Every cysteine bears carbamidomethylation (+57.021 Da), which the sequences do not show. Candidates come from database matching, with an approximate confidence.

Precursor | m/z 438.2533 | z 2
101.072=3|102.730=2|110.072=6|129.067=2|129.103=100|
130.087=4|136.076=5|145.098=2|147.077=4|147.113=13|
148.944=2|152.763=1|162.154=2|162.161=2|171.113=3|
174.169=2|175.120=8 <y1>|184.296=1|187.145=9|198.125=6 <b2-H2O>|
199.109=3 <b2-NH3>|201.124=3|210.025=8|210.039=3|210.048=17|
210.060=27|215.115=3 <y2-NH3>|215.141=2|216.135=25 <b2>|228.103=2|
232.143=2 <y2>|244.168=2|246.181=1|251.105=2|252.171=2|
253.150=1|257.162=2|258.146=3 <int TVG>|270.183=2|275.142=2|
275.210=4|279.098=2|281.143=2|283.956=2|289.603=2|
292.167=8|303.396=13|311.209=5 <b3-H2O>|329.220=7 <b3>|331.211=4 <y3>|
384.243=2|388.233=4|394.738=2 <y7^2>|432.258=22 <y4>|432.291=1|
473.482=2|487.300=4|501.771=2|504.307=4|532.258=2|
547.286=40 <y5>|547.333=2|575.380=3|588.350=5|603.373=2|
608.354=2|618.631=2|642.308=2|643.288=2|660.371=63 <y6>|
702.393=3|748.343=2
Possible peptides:
* SKIDTVGR (0.99)
Modifications: none | Intensity explained: 38% | Cleavages seen: 7 of 7 | Observed mass: 874.492 Da | Order taken from the database: none

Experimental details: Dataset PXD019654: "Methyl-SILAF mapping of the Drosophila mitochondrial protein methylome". Species sampled: Drosophila melanogaster. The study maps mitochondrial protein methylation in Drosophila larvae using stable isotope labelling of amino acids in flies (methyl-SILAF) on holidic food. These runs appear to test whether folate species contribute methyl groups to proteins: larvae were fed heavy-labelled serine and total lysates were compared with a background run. Protein cleavage by trypsin. The experiment used HCD for fragmentation.